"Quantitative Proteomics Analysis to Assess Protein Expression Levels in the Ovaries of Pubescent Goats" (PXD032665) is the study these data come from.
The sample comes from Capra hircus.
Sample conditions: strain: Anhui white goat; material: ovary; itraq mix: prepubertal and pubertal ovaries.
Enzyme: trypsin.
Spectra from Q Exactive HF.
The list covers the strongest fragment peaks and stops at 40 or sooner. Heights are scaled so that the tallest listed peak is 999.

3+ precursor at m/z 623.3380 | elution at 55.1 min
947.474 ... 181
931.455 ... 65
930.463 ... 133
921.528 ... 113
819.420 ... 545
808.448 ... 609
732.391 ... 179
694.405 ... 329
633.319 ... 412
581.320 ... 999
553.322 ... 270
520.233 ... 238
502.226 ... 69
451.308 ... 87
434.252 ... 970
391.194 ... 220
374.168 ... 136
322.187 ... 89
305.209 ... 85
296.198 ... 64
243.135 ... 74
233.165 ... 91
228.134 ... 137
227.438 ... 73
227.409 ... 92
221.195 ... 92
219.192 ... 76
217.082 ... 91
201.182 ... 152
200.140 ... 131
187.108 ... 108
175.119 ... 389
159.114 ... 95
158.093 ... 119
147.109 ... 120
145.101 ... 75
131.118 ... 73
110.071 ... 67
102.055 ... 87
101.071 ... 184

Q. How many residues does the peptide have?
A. Length: 13 residues.

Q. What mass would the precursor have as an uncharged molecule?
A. 1866.992 Da, obtained as 3 × (m/z − 1.00728).

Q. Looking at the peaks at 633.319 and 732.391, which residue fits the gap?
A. That is a gap of 99.072, so it matches valine (V) (residue mass 99.068).

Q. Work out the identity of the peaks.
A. 175.119 = y1 +R | 391.194 = y3 +SE | 520.233 = y4 +E | 633.319 = y5 +L | 732.391 = y6 +V | 819.420 = y7 +S | 947.474 = y8 +Q | 434.252 = b1 +[+304.2054]-E | 581.320 = b2 +F | 694.405 = b3 +I | 808.448 = b4 +N | 921.528 = b5 +L | 158.093 = y1-NH3 | 374.168 = y3-NH3 | 502.226 = y4-H2O | 930.463 = y8-NH3 | 553.322 = a2 | 159.114 = SV-CO internal | 187.108 = SV internal | 200.140 = IN-CO internal | 217.082 = ES internal | 228.134 = IN internal | 243.135 = LE internal | 101.071 = immonium Q | 102.055 = immonium E | 305.209 = cleaved tag

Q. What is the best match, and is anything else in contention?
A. [+304.2054]-EFINLQSVLESER (0.99)

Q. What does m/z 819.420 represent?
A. m/z 819.420: y7, the last 7 residues (SVLESER), charge 1+.

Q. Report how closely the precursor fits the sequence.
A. theoretical_mz=623.3404; error=-3.9 ppm.